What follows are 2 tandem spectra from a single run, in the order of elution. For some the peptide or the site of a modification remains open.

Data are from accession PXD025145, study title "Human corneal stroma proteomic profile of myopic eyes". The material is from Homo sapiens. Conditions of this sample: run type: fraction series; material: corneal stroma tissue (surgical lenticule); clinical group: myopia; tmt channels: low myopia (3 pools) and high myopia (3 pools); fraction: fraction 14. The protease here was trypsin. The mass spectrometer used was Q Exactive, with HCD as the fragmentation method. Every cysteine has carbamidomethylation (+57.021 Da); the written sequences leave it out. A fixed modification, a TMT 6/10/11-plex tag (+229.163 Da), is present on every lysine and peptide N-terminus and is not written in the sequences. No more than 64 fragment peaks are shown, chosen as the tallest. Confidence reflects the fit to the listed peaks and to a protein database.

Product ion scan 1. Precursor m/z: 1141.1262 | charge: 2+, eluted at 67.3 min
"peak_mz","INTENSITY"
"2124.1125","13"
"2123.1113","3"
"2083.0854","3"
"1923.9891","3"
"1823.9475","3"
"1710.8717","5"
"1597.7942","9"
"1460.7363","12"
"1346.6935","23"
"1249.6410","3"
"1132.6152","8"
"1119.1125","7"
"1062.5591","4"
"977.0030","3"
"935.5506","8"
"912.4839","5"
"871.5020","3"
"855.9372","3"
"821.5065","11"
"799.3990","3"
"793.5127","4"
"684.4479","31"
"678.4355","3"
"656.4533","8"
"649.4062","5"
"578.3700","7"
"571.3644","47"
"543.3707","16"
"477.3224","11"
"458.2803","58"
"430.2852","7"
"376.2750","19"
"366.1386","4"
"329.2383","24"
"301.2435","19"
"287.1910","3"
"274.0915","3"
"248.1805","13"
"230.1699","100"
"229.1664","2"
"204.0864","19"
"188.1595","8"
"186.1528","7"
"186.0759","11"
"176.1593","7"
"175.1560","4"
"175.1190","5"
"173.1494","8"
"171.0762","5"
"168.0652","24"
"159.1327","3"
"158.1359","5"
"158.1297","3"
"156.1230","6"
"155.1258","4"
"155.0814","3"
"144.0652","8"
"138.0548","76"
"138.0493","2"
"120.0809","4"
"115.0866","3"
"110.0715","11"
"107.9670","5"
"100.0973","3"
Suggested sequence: unidentified

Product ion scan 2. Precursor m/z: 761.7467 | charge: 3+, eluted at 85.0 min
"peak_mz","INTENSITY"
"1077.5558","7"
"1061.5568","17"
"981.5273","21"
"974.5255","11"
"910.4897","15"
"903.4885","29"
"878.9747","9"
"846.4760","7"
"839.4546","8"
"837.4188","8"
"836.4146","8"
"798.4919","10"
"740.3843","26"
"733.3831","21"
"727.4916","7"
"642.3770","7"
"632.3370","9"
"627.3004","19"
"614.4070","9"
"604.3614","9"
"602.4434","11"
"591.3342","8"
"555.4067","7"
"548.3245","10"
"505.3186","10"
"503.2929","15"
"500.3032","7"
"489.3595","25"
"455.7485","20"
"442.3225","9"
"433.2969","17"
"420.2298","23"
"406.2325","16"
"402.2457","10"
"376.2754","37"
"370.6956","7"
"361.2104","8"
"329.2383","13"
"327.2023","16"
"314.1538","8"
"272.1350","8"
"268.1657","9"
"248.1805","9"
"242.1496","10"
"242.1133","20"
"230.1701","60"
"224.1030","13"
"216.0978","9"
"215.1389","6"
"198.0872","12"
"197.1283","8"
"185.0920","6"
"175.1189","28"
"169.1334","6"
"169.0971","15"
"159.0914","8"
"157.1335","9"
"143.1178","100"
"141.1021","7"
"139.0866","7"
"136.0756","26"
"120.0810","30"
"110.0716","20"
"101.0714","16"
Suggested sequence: FSM(+31.99)LVAAIQSAGLTETLNR, fairly confident
Precursor mass error: +1.7 ppm | Species: Homo sapiens | Stretches of unproven order: F1-M3, I8-Q9, G12-L13, L17-N18
Assignments: 101.0714 -> imm(Q) | 120.0810 -> imm(F) | 175.1189 -> y1 | 198.0872 -> internal SAG-H2O | 216.0978 -> internal SAG | 230.1701 -> tag ion | 242.1496 -> internal VAA | 272.1350 -> y2-NH3 | 402.2457 -> y3 | 503.2929 -> y4 | 627.3004 -> b3 | 632.3370 -> y5 | 733.3831 -> y6 | 740.3843 -> b4 | 839.4546 -> b5 | 903.4885 -> y8 | 910.4897 -> b6 | 974.5255 -> y9 | 981.5273 -> b7 | 1061.5568 -> y10